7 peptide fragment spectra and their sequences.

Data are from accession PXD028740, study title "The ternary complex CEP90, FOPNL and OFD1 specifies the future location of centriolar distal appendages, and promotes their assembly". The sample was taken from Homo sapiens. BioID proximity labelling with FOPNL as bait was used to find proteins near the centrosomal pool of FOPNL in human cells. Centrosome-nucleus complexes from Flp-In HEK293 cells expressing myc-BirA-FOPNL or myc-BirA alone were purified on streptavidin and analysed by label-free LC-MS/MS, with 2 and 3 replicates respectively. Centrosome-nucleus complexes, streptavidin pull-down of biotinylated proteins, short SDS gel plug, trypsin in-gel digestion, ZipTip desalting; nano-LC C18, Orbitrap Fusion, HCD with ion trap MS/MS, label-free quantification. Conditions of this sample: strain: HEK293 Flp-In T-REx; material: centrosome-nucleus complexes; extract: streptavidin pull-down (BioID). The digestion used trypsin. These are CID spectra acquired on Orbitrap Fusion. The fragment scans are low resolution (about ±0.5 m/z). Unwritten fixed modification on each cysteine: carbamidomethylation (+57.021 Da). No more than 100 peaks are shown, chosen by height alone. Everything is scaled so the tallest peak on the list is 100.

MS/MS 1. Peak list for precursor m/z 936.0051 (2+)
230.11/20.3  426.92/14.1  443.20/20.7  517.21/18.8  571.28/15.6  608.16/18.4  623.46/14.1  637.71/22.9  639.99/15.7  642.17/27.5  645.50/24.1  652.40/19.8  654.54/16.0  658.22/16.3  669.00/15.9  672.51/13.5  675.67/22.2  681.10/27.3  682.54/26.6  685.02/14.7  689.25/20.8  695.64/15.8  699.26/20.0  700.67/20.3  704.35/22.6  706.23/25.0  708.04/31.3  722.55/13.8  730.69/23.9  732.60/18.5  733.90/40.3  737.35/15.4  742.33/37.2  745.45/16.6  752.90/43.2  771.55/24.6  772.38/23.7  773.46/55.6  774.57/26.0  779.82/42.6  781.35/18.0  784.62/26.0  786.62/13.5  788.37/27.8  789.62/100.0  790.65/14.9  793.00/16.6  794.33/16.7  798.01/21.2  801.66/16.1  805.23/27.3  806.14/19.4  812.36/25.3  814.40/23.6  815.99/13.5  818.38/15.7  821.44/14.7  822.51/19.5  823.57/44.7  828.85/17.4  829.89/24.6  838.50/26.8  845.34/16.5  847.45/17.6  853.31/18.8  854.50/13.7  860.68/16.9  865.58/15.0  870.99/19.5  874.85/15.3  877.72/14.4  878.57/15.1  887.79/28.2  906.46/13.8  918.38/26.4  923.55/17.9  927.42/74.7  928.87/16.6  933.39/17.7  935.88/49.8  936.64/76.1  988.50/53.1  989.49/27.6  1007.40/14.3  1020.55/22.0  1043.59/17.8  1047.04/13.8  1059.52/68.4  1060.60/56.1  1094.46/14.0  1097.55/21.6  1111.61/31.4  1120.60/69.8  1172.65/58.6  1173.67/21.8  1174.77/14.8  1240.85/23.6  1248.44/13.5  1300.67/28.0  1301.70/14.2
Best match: VLTQEQLANTGAQAWIK (prob. 99%)
Explained intensity: 27% | From protein: Protein SON (SON, P18583) | Taxon: Homo sapiens | Specificity: one end was not made by the enzyme | Order taken from the database: V1-L2, Q4-E5, N9-T10, G11-A12, A14-K17
Explained peaks:
* 517.21 = y4
* 571.28 = b5
* 645.50 = y5
* 699.26 = b6
* 773.46 = y7
* 774.57 = y7 13C
* 779.82 = y14++
* 794.33 = b7-H2O
* 812.36 = b7
* 829.89 = y15++
* 927.42 = p-H2O++
* 988.50 = y9
* 989.49 = y9 13C
* 1059.52 = y10
* 1060.60 = y10 13C
* 1172.65 = y11
* 1173.67 = y11 13C
* 1300.67 = y12
* 1301.70 = y12 13C

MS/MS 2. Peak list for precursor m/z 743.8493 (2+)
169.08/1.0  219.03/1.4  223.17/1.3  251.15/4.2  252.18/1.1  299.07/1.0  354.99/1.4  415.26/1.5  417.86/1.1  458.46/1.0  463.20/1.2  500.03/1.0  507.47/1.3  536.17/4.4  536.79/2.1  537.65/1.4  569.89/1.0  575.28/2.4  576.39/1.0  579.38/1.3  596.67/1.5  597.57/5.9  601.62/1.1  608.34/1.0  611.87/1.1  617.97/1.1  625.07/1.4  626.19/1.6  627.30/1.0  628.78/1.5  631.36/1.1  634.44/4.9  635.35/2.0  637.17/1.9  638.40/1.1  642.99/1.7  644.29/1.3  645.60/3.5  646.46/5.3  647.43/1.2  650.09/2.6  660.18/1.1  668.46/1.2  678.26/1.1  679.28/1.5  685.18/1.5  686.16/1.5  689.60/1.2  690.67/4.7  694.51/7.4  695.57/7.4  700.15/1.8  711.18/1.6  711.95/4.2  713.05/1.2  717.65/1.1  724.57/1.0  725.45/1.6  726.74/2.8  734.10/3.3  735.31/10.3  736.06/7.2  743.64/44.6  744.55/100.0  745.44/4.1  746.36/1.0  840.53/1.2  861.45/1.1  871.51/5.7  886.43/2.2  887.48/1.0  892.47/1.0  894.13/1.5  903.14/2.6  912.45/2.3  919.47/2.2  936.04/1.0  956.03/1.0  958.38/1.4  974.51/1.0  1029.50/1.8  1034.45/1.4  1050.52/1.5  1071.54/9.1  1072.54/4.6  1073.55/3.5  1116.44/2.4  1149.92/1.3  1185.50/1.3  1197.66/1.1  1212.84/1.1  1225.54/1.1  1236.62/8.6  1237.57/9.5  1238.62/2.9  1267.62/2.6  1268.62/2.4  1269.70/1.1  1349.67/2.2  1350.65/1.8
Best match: HLSDSQEDITWR (prob. 85%)
Explained intensity: 10% | From protein: Bromodomain adjacent to zinc finger domain protein 2A (BAZ2A, Q9UIF9) | Taxon: Homo sapiens | Specificity: one end was not made by the enzyme | Order taken from the database: S3-D4, S5-Q6, I9-R12
Explained peaks:
* 223.17 = a2
* 251.15 = b2
* 668.46 = b6
* 690.67 = y5
* 735.31 = p-H2O++
* 912.45 = b8
* 1034.45 = y8
* 1236.62 = y10
* 1349.67 = y11
* 1350.65 = y11 13C

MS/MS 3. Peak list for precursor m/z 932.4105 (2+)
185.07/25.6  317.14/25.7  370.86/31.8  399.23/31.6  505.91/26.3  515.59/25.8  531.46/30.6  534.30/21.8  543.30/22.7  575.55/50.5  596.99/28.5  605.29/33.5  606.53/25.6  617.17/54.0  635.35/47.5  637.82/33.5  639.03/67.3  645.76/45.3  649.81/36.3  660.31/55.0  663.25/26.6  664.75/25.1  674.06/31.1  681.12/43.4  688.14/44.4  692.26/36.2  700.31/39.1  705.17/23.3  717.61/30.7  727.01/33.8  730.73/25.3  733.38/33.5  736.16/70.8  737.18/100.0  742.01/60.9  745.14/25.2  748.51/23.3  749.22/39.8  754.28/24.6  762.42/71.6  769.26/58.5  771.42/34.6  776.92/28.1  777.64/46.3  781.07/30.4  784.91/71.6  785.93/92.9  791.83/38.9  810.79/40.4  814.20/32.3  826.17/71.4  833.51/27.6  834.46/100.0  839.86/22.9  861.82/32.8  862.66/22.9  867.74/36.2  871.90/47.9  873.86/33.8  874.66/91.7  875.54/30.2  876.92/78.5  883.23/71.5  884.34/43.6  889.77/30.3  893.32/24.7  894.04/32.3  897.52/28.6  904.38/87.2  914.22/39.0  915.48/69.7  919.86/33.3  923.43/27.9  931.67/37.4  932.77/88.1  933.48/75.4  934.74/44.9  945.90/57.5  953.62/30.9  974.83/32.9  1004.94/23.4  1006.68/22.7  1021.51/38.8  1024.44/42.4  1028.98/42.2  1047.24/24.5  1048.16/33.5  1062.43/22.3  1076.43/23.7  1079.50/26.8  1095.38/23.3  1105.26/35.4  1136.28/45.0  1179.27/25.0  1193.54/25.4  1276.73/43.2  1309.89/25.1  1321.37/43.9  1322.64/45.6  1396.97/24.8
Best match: SNDLLQNCQVSEEDGR (prob. 85%)
Explained intensity: 7% | From protein: Pericentriolar material 1 protein (PCM1, Q15154) | Taxon: Homo sapiens | Specificity: one end was not made by the enzyme | Order taken from the database: S1-D3, C8-V10, E12-R16
Explained peaks:
* 185.07 = b2-NH3
* 317.14 = b3
* 543.30 = b5
* 605.29 = y5
* 692.26 = y6
* 923.43 = p-H2O++
* 1062.43 = y9-NH3
* 1079.50 = y9
* 1193.54 = y10
* 1321.37 = y11

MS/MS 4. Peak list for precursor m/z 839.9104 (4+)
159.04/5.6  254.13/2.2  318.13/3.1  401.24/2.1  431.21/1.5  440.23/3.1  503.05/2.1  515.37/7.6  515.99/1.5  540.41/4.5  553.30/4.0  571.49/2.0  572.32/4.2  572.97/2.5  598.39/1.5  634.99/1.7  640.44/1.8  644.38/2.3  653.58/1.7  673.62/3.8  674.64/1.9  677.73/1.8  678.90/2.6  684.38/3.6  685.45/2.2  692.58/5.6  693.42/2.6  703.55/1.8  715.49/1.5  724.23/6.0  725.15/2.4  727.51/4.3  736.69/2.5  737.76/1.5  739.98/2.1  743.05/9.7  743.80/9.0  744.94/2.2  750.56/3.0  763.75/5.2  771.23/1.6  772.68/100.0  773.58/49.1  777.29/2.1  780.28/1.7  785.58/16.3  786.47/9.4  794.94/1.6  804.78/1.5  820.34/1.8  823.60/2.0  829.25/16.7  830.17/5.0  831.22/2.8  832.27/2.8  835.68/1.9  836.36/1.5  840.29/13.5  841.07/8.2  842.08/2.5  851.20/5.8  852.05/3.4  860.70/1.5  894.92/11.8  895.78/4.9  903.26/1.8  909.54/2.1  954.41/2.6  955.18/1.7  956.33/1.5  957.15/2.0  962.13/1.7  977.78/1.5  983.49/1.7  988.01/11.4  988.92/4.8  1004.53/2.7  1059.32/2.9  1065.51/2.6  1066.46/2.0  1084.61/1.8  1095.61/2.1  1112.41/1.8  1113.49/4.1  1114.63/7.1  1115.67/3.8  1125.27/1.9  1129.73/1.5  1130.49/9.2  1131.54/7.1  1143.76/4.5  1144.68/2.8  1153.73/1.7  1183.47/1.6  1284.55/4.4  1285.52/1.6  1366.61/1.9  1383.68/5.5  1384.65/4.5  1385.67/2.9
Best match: TVGEQENGDEAPGVWMIPTSDPAANLHPAKPK (prob. 90%)
Explained intensity: 45% | From protein: DNA-dependent protein kinase catalytic subunit (PRKDC, P78527) | Taxon: Homo sapiens | Specificity: one end was not made by the enzyme | Order taken from the database: T1-Q5, N7-A11, P12-G13, I17-T19, S20-D21, P22-H27, P28-K32
Explained peaks:
* 159.04 = imm. W
* 515.37 = b5
* 540.41 = y5
* 644.38 = b6
* 673.62 = y13++
* 743.05 = y21+++
* 772.68 = y15++ or y7-H2O
* 785.58 = b15++
* 829.25 = y16++
* 894.92 = y17++
* 988.01 = y18++
* 1113.49 = b11-NH3
* 1130.49 = b11
* 1131.54 = b11 13C
* 1143.76 = y11
* 1144.68 = y11 13C
* 1284.55 = b13
* 1285.52 = b13 13C
* 1383.68 = b14
* 1384.65 = b14 13C

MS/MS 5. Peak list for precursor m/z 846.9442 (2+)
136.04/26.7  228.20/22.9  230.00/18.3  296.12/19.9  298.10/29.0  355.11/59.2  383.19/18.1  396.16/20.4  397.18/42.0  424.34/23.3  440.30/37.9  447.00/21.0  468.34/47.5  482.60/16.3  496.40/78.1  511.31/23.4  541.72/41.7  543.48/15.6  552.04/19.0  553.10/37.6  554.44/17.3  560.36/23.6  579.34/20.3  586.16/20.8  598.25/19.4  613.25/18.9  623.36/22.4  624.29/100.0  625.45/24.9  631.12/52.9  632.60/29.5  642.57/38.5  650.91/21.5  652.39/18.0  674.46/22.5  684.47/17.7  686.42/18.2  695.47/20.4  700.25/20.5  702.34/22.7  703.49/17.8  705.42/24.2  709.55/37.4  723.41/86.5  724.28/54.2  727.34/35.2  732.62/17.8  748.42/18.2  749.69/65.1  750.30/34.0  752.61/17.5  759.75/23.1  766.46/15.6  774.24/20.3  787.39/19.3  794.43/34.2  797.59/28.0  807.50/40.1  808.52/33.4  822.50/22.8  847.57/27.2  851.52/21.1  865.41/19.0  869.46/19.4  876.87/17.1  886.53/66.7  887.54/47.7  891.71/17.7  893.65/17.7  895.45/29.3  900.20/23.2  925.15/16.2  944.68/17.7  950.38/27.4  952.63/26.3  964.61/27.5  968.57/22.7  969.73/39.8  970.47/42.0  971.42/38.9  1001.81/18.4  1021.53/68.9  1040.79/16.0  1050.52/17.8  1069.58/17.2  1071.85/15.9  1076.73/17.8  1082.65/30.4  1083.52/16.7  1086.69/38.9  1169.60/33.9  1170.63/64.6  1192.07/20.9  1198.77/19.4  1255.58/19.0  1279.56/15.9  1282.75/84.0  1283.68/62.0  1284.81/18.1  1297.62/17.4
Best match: LSPVVGAVYGPELYAAS (prob. 99%)
Explained intensity: 29% | From protein: RNA binding protein fox-1 homolog 2 (RBFOX2, O43251) | Taxon: Homo sapiens | Specificity: one end was not made by the enzyme | Order taken from the database: L1-P3, G6-A7, Y14-S17
Explained peaks:
* 136.04 = imm. Y
* 298.10 = b3
* 397.18 = b4
* 496.40 = b5
* 624.29 = b7
* 625.45 = b7 13C
* 705.42 = b8-H2O
* 723.41 = b8
* 750.30 = y7
* 807.50 = y8
* 886.53 = b9
* 887.54 = b9 13C
* 970.47 = y9
* 1040.79 = b11
* 1069.58 = y10
* 1169.60 = b12
* 1282.75 = b13
* 1283.68 = b13 13C

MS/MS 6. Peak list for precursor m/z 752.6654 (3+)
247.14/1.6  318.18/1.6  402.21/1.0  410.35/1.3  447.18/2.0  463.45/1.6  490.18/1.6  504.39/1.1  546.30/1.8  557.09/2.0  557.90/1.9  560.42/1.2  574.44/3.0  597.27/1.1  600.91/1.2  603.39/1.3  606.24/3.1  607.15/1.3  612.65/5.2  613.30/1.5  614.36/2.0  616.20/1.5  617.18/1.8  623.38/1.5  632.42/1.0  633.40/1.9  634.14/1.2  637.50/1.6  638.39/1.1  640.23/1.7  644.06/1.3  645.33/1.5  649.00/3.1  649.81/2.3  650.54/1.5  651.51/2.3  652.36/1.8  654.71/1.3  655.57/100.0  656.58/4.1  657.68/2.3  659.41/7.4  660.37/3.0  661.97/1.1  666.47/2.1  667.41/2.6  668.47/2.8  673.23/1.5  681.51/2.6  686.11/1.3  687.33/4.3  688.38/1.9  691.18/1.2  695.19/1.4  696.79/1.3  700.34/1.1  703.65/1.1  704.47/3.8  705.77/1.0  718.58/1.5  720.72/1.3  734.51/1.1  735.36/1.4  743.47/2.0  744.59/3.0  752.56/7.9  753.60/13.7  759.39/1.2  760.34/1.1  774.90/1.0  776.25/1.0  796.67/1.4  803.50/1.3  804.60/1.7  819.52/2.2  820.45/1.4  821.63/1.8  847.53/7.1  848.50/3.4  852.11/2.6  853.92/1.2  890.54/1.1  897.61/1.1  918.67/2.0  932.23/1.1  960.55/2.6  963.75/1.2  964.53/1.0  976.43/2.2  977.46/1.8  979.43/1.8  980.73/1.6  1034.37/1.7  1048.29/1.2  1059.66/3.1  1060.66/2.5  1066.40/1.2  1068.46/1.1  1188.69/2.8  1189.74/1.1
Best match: FITQLTDENQSCCPVCQR (prob. 90%)
Explained intensity: 7% | From protein: DNA repair protein RAD50 (RAD50, Q92878) | Taxon: Homo sapiens | Specificity: one end was not made by the enzyme | Order taken from the database: F1-T6, D7-C13, P14-R18
Explained peaks:
* 659.41 = y5
* 660.37 = y5 13C
* 687.33 = b6-NH3
* 688.38 = b6-NH3 13C
* 704.47 = b6

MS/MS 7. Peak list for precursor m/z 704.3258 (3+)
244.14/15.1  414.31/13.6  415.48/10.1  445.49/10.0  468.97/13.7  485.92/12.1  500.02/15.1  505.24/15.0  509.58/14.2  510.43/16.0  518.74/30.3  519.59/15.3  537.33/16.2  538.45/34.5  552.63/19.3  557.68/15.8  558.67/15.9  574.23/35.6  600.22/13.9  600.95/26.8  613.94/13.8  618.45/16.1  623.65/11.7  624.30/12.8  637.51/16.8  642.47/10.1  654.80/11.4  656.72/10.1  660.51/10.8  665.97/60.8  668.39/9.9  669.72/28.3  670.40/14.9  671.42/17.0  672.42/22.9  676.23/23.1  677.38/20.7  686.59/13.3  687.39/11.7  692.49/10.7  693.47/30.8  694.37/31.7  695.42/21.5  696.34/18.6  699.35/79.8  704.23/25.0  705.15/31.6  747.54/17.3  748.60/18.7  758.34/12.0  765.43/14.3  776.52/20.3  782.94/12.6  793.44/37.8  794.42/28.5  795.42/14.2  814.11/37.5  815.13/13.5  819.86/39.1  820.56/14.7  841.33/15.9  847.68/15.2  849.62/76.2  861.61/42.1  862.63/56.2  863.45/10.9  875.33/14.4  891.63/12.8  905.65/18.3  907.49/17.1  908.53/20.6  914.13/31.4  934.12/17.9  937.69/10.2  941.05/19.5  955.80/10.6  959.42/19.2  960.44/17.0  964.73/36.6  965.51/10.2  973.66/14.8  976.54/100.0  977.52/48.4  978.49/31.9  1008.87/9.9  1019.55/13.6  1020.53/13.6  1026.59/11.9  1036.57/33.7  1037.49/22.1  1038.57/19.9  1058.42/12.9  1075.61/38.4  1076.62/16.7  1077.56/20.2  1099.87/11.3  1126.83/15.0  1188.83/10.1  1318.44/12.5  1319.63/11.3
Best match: QHVEEAVNEVDNENTQQK (prob. 99%)
Explained intensity: 23% | From protein: Isoform 3 of Ligand-dependent corepressor (LCOR, Q96JN0-3) | Taxon: Homo sapiens | Specificity: one end was not made by the enzyme | Order taken from the database: Q1-A6, N12-E13, N14-K18
Explained peaks:
* 518.74 = b9++
* 538.45 = y9++
* 618.45 = y5
* 694.37 = b6
* 747.54 = y6 or b13++
* 765.43 = a7
* 793.44 = b7
* 861.61 = y7
* 907.49 = b8
* 976.54 = y8
* 977.52 = y8 13C
* 1036.57 = b9
* 1037.49 = b9 13C
* 1075.61 = y9
* 1076.62 = y9 13C